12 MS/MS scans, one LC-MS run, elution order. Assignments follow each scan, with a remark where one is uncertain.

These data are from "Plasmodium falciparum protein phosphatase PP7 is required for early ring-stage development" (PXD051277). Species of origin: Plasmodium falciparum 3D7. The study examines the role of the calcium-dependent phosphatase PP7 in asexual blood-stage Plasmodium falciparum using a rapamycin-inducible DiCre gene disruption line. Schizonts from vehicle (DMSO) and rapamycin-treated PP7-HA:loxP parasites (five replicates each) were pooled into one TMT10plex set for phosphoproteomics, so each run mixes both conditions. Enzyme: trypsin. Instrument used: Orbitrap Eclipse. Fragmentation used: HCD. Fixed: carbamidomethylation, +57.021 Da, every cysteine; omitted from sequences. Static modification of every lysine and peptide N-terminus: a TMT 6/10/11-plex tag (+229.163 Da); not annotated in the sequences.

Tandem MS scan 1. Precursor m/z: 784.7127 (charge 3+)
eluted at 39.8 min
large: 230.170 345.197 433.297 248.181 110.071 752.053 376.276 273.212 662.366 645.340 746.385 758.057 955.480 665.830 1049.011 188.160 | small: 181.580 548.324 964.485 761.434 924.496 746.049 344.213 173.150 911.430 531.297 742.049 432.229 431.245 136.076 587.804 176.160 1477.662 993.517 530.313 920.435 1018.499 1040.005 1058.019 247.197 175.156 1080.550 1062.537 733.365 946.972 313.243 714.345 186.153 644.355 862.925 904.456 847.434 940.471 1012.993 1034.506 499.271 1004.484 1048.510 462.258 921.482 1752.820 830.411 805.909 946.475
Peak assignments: y1 +K = 376.276 | y2 +G = 433.297 | y3 +D = 548.324 | y4 +N = 662.366 | y5 +V = 761.434 | y6 +Y = 924.496 | b1 +N = 344.213 | b2 +S = 431.245 | b3 +V = 530.313 | b4 +N = 644.355 | y3-NH3 = 531.297 | y4-NH3 = 645.340 | y7-H2O = 993.517 | y8-H2O = 1080.550 | y13-H3PO4^2+ = 805.909 | y14-H3PO4^2+ = 862.925 | b11-H3PO4^2+ = 665.830 | b15-H3PO4^2+ = 911.430 | p-H3PO4^3+ = 752.053 | imm Y = 136.076 | cleaved tag = 230.170
Matches: {"NSVNT(+79.97)TGN(+0.98)RSSYVNDGK": 0.60, "NSVN(+0.98)T(+79.97)TGNRSSYVNDGK": 0.15, "N(+0.98)SVNT(+79.97)TGNRSSYVNDGK": 0.10}

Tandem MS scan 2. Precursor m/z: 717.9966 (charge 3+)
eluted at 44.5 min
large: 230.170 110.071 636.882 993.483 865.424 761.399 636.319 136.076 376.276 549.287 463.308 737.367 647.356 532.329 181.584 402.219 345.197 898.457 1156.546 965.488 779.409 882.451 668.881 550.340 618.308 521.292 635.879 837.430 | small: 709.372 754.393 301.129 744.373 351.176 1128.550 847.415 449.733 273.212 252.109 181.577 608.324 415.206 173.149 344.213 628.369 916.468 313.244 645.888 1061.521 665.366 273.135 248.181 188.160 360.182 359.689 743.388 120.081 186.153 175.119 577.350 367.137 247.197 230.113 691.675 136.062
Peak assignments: y1 +K = 376.276 | y2 +S = 463.308 | y3 +S = 550.340 | y4 +D = 665.366 | y5 +N = 779.409 | y6 +H = 916.468 | b1 +N(+0.98) = 345.197 | b2 +G = 402.219 | b3 +F = 549.287 | y3-H2O = 532.329 | y4-H2O = 647.356 | y5-H2O = 761.399 | y6-H2O = 898.457 | y6-H2O^2+ = 449.733 | y7-H2O = 1061.521 | b4-H3PO4 = 618.308 | b6-H3PO4 = 847.415 | a3 = 521.292 | TQ internal = 230.113 | HN internal = 252.109 | YH-CO internal = 273.135 | YH internal = 301.129 | HND internal = 367.137 | imm H = 110.071 | imm F = 120.081 | imm Y = 136.076 | cleaved tag = 230.170
Matches: {"N(+0.98)GFS(+79.97)TQQYHNDSSK": 0.80, "anything else": 0.20}

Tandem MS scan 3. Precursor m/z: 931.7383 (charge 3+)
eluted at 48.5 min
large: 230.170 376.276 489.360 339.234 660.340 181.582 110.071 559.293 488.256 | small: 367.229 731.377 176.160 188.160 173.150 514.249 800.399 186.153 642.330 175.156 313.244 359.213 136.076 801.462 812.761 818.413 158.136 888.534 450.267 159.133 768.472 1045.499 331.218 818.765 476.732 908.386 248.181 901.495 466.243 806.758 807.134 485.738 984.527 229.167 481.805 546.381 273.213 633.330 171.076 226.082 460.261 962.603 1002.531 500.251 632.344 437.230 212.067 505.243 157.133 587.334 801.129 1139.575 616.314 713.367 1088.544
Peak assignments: y1 +K = 376.276 | y2 +I = 489.360 | b1 +H = 367.229 | y6-H3PO4 = 901.495 | y7-H3PO4 = 1002.531 | b2-CH4SO = 450.267 | a1 = 339.234 | imm H = 110.071 | cleaved tag = 230.170
Matches: {"HM(+15.99)NS(+79.97)CDKS(+79.97)VTS(+79.97)NNDIK": 0.35, "HM(+15.99)NSCDKS(+79.97)VT(+79.97)S(+79.97)NNDIK": 0.10, "HM(+15.99)NS(+79.97)CDKSVT(+79.97)S(+79.97)NNDIK": 0.10, "HM(+15.99)NS(+79.97)CDKS(+79.97)VT(+79.97)SNNDIK": 0.10, "anything else": 0.35}

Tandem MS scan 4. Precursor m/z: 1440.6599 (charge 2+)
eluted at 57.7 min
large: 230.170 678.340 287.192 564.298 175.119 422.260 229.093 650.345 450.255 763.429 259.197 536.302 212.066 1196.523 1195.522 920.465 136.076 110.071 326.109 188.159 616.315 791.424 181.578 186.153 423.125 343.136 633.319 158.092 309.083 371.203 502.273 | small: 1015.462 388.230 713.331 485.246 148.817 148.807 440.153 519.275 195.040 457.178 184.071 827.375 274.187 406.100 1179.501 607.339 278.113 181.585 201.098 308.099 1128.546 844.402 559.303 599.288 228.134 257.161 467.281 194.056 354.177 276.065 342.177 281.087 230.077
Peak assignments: y1 +R = 175.119 | y2 +V = 274.187 | y3 +N = 388.230 | y4 +N = 502.273 | y5 +N = 616.315 | y7 +NN = 844.402 | y9 +GN = 1015.462 | y10 +L = 1128.546 | b1 +G = 287.192 | b2 +Y = 450.255 | b3 +N = 564.298 | b4 +N = 678.340 | b5 +I = 791.424 | b6 +E = 920.465 | b8 +CD = 1195.522 | y1-NH3 = 158.092 | y2-NH3 = 257.161 | y3-NH3 = 371.203 | y4-NH3 = 485.246 | y5-NH3 = 599.288 | y6-NH3 = 713.331 | y7-NH3 = 827.375 | a1 = 259.197 | a2 = 422.260 | a3 = 536.302 | a4 = 650.345 | a5 = 763.429 | NN-CO internal = 201.098 | NI internal = 228.134 | NN internal = 229.093 | CD internal = 276.065 | YN internal = 278.113 | NNI internal = 342.177 | NNN internal = 343.136 | NNNN internal = 457.178 | imm Y = 136.076 | cleaved tag = 230.170 | b8 M+1 = 1196.523
Matches: {"GYNNIECDVNNNNLGNNNNNNVR at M+2": 0.95}

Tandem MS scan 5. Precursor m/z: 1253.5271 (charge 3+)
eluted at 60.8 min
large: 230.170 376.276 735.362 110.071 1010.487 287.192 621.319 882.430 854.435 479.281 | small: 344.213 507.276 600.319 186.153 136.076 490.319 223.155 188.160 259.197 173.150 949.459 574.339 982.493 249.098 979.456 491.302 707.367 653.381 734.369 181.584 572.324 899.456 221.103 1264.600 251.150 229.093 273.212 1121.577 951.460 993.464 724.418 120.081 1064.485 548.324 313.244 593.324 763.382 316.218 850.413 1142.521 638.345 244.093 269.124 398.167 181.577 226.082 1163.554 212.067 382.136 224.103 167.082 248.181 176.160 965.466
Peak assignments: y1 +K = 376.276 | y2 +D = 491.302 | y3 +M(+15.99) = 638.345 | b1 +G = 287.192 | b2 +G = 344.213 | b3 +Y = 507.276 | b4 +N = 621.319 | b5 +N = 735.362 | b6 +F = 882.430 | b7 +Q = 1010.487 | y3-CH4SO = 574.339 | y4-CH4SO = 734.369 | b7-NH3 = 993.464 | a1 = 259.197 | a2 = 316.218 | a3 = 479.281 | a4 = 593.324 | a5 = 707.367 | a6 = 854.435 | a7 = 982.493 | imm H = 110.071 | imm F = 120.081 | imm Y = 136.076 | cleaved tag = 230.170
Matches: {"GGYNNFQCSNENNNEQHITVDNT(+79.97)CM(+15.99)DK at M+1": 0.35, "GGYNNFQCSNENNNEQHIT(+79.97)VDNTCM(+15.99)DK at M+1": 0.25, "GGYNNFQCS(+79.97)NENNNEQHITVDNTCM(+15.99)DK at M+1": 0.15, "anything else": 0.25}

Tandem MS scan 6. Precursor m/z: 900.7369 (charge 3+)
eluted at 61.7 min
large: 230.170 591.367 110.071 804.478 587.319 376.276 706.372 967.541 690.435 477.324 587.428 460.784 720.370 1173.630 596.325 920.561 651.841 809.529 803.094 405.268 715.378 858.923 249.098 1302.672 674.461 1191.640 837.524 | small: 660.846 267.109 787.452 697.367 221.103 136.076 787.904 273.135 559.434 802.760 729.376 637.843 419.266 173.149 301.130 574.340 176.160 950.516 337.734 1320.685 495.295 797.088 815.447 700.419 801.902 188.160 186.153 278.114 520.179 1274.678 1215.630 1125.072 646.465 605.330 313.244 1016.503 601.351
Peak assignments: y1 +K = 376.276 | y2 +T = 477.324 | y3 +N = 591.367 | y4 +V = 690.435 | y5 +N = 804.478 | y6 +Y = 967.541 | b1 +K = 587.428 | b2 +S = 674.461 | b2^2+ = 337.734 | b3 +Y = 837.524 | b3^2+ = 419.266 | y3-NH3 = 574.340 | y5-NH3 = 787.452 | y6-NH3 = 950.516 | y8-H2O = 1215.630 | b4-H3PO4 = 920.561 | b4-H3PO4^2+ = 460.784 | a1 = 559.434 | a2 = 646.465 | a3 = 809.529 | EH-H2O internal = 249.098 | EH internal = 267.109 | HY-CO internal = 273.135 | YN internal = 278.114 | HY internal = 301.130 | imm H = 110.071 | imm Y = 136.076 | cleaved tag = 230.170
Matches: {"KSYT(+79.97)S(+79.97)S(+79.97)DEHYNVNTK": 0.98}

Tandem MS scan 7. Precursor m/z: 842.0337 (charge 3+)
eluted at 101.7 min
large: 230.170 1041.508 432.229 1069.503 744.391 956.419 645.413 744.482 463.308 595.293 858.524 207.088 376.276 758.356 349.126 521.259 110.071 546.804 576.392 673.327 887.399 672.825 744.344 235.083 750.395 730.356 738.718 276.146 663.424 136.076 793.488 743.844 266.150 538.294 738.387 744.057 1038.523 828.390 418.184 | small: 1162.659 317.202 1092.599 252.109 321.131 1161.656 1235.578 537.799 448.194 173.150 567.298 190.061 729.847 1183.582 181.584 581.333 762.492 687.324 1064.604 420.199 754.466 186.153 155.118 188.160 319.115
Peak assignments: y1 +K = 376.276 | y2 +S = 463.308 | y3 +L = 576.392 | b1 +S = 317.202 | b2 +D = 432.229 | b3 +Y = 595.293 | b4 +Y = 758.356 | b5 +E = 887.399 | y4-H3PO4 = 645.413 | y5-H3PO4 = 744.482 | y6-H3PO4 = 858.524 | b6-H3PO4 = 956.419 | b7-H3PO4 = 1069.503 | a3 = 567.298 | a4 = 730.356 | HN internal = 252.109 | imm H = 110.071 | imm Y = 136.076 | cleaved tag = 230.170
Matches: {"SDYYES(+79.97)IPS(+79.97)HNVS(+79.97)LSK": 0.95}

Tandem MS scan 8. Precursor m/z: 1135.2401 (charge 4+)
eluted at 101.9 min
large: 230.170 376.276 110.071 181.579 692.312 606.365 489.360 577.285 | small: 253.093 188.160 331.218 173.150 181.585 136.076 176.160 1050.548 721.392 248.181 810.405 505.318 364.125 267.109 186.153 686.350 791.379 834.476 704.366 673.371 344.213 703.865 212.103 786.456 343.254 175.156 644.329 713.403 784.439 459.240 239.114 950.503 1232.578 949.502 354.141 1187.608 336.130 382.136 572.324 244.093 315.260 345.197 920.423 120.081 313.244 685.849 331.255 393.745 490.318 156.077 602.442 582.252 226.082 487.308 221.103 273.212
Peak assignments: y1 +K = 376.276 | y2 +E = 505.318 | y3 +T = 606.365 | y4 +D = 721.392 | y5 +I = 834.476 | y6 +D = 949.502 | y7 +T = 1050.548 | y8 +H = 1187.608 | b1 +T = 331.218 | b3 +MD = 577.285 | b4 +D = 692.312 | b5 +V = 791.379 | b6 +E = 920.423 | b8^2+ +EK = 703.865 | y2-H2O = 487.308 | y4-NH3 = 704.366 | HTD-H2O internal = 336.130 | HTD internal = 354.141 | HDE-H2O internal = 364.125 | HDE internal = 382.136 | imm H = 110.071 | imm F = 120.081 | cleaved tag = 230.170 | y6 M+1 = 950.503
Matches: {"TMDDVEEKET(+79.97)FS(+79.97)S(+79.97)TNLDDTLHDEHTDIDTEK": 0.15, "TMDDVEEKETFS(+79.97)S(+79.97)TNLDDT(+79.97)LHDEHTDIDTEK": 0.10, "TMDDVEEKET(+79.97)FS(+79.97)STNLDDT(+79.97)LHDEHTDIDTEK": 0.10, "TMDDVEEKET(+79.97)FSS(+79.97)TNLDDT(+79.97)LHDEHTDIDTEK": 0.10, "anything else": 0.55}

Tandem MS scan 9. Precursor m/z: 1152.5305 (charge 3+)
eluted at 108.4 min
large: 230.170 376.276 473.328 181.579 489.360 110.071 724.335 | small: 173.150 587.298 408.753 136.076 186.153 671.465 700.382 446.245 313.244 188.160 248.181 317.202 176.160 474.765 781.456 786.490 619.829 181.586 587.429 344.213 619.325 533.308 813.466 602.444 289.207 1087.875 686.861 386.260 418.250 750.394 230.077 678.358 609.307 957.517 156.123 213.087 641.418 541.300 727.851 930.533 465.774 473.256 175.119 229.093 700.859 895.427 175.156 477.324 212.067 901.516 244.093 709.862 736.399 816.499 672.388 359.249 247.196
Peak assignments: y1 +K = 376.276 | y2 +L = 489.360 | y3 +L = 602.444 | b1 +S = 317.202 | b2 +E = 446.245 | b3 +Y = 609.307 | b4 +D = 724.335 | b5^2+ +K = 541.300 | y1-NH3 = 359.249 | y4-H3PO4 = 671.465 | y5-H3PO4 = 786.490 | y6-H3PO4 = 901.516 | b7-H3PO4^2+ = 619.325 | b8-H3PO4^2+ = 700.859 | b9-H3PO4^2+ = 750.394 | a1 = 289.207 | a2 = 418.250 | imm Y = 136.076 | cleaved tag = 230.170 | b7-H3PO4^2+ M+1 = 619.829
Matches: {"SEYDKSS(+79.97)YVCELNNNNDDS(+79.97)LLK at M+1": 0.50, "SEYDKS(+79.97)SYVCELNNNNDDS(+79.97)LLK at M+1": 0.40}

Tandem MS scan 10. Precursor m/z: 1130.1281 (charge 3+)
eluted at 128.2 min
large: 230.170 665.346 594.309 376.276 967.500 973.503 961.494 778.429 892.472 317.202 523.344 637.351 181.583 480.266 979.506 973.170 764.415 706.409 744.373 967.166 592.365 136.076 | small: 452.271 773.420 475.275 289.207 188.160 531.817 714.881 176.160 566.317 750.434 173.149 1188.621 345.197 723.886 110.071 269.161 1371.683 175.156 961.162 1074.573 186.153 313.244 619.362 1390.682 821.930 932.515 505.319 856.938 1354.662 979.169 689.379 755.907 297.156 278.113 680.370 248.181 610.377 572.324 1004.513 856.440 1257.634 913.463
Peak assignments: y1 +K = 376.276 | y2 +E = 505.319 | y3 +N = 619.362 | b1 +D = 345.197 | b3 +IN = 572.324 | b5 +GD = 744.373 | a1 = 317.202 | imm Y = 136.076 | cleaved tag = 230.170
Matches: {"DINGDY(+79.97)TGVSDNTFYYDM(+15.99)Y(+79.97)ENEK at M+1": 0.20, "DINGDY(+79.97)TGVSDNTFYY(+79.97)DM(+15.99)YENEK at M+1": 0.10, "DINGDYT(+79.97)GVSDNTFYYDM(+15.99)Y(+79.97)ENEK at M+1": 0.05, "anything else": 0.65}

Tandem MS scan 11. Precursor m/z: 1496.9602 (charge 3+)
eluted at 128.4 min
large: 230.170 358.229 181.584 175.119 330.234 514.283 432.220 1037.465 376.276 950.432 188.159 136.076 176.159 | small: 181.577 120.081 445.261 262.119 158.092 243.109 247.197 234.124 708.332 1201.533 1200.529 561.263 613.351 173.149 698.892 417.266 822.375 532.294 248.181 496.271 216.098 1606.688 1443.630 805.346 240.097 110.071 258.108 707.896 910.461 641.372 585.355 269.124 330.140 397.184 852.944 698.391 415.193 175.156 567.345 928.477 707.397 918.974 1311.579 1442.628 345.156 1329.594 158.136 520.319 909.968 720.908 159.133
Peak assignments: y1 +R = 175.119 | y3 +QE = 432.220 | y4 +E = 561.263 | y5 +F = 708.332 | y6 +N = 822.375 | y8 +GA = 950.432 | y9 +S = 1037.465 | y10 +Y = 1200.529 | y12 +NQ = 1442.628 | b1 +Q = 358.229 | b2 +S = 445.261 | b3 +S = 532.294 | y1-NH3 = 158.092 | y3-NH3 = 415.193 | y6-NH3 = 805.346 | b3-H2O = 514.283 | b4-H2O = 613.351 | b9-H3PO4^2+ = 707.397 | a1 = 330.234 | a2 = 417.266 | SGA internal = 216.098 | NF-CO internal = 234.124 | EQ-H2O internal = 240.097 | QN internal = 243.109 | EQ internal = 258.108 | NF internal = 262.119 | SGAN internal = 330.140 | imm F = 120.081 | imm Y = 136.076 | cleaved tag = 230.170 | b9-H3PO4^2+ M+1 = 707.896 | y10 M+1 = 1201.533 | y12 M+1 = 1443.630
Matches: {"QSSVKS(+79.97)QNNAS(+79.97)GENFS(+79.97)QMNFYNQYSGANFEQER": 0.20, "QSSVKS(+79.97)QNNASGENFS(+79.97)QMNFY(+79.97)NQYSGANFEQER": 0.15, "QSSVKS(+79.97)QNNAS(+79.97)GENFSQMNFY(+79.97)NQYSGANFEQER": 0.15, "QSS(+79.97)VKSQNNAS(+79.97)GENFS(+79.97)QMNFYNQYSGANFEQER": 0.10, "anything else": 0.40}

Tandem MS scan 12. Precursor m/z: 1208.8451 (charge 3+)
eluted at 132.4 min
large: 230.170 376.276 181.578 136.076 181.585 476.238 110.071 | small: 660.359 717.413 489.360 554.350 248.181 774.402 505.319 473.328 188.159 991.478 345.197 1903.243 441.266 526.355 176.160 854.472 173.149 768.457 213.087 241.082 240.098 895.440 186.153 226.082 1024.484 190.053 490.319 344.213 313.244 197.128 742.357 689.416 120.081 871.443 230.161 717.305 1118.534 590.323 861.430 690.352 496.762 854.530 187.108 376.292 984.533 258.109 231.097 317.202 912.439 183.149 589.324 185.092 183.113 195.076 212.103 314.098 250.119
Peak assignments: y1 +K = 376.276 | y2 +E = 505.319 | y5 +CTE = 895.440 | y6 +E = 1024.484 | y9^2+ +DMY = 717.305 | b2 +MD = 476.238 | b3 +L = 589.324 | b4 +A = 660.359 | b5 +N = 774.402 | b6 +S = 861.430 | b8 +EQ = 1118.534 | imm Y = 136.076 | cleaved tag = 230.170
Matches: {"MDLANSEQN(+0.98)Y(+79.97)LEGDLTSDMYECTEEK": 0.60, "MDLANSEQNYLEGDLTS(+79.97)DMYECTEEK at M+1": 0.10, "MDLANSEQNY(+79.97)LEGDLTSDMYECTEEK at M+1": 0.10, "MDLANSEQNYLEGDLT(+79.97)SDMYECTEEK at M+1": 0.05, "anything else": 0.15}